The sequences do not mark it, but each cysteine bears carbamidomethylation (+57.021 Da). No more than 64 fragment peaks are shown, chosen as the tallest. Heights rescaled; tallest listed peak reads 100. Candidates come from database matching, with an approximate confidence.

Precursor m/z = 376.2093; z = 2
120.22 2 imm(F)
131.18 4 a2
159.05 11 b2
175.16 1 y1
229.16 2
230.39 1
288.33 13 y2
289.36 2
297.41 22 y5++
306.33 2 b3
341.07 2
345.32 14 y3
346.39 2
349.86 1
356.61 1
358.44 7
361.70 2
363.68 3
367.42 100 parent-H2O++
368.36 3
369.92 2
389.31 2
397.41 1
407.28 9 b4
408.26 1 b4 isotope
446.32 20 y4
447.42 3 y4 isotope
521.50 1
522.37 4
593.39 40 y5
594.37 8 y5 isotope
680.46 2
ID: ASFTGLR
Certainty: 0.99
Modified residues: none
Molecular formula: C33H54N10O10
Precursor neutral mass: 750.404 Da
Order taken from the database: A1-S2

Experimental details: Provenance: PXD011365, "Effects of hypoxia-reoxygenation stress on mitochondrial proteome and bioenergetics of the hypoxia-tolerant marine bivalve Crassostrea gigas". The sample originates from Magallana gigas. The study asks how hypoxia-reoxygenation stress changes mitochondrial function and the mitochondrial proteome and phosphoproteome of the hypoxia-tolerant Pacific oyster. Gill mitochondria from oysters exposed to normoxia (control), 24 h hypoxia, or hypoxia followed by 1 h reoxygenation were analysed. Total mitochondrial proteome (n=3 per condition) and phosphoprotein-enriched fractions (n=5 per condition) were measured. Sample details: material: gill mitochondria; extract: phosphoprotein-enriched mitochondrial proteins. The proteins underwent trypsin digestion. Expect fragment mass errors of up to 0.5 m/z.